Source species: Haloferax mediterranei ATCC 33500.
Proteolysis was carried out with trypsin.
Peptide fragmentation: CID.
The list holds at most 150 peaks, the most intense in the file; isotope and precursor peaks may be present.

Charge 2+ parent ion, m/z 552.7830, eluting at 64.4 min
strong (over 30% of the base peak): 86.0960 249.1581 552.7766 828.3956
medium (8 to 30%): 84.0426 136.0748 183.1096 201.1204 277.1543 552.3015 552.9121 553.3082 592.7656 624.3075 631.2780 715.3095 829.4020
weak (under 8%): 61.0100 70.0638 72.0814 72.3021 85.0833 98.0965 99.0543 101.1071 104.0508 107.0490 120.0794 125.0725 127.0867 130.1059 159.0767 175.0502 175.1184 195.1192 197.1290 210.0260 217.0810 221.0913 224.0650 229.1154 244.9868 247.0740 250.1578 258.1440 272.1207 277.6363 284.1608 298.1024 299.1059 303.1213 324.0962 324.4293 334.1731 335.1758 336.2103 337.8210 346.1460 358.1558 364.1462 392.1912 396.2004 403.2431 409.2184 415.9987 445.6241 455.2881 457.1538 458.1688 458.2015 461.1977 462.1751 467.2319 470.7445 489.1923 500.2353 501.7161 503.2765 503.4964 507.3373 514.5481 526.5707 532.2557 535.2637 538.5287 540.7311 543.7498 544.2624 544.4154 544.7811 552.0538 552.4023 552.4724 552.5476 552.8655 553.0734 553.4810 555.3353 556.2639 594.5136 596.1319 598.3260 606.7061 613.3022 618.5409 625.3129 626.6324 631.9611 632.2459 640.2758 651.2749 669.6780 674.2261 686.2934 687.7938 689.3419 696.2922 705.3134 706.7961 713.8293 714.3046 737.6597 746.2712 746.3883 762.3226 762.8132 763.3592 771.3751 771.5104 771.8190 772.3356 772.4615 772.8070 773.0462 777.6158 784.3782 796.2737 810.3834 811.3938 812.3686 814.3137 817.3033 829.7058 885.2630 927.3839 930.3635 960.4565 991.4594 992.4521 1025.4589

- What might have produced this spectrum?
  1. LYGFNTSFR [0.90]

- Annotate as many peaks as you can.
  175.1184 y1
409.2184 y3
624.3075 y5
771.3751 y6
828.3956 y7
991.4594 y8
277.1543 b2
334.1731 b3
392.1912 y3-NH3
810.3834 y7-H2O
249.1581 a2
544.2624 parent-NH3^2
552.7766 parent^2
221.0913 internal-YG
86.0960 imm(L/I)
120.0794 imm(F)
136.0748 imm(Y)
335.1758 b3 iso1
625.3129 y5 iso1
829.4020 y7 iso1

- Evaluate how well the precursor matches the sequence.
  Theoretical m/z = 552.7773, thus error = +10.4 ppm.

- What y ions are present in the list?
  y1, y3, y5, y6, y7 and y8.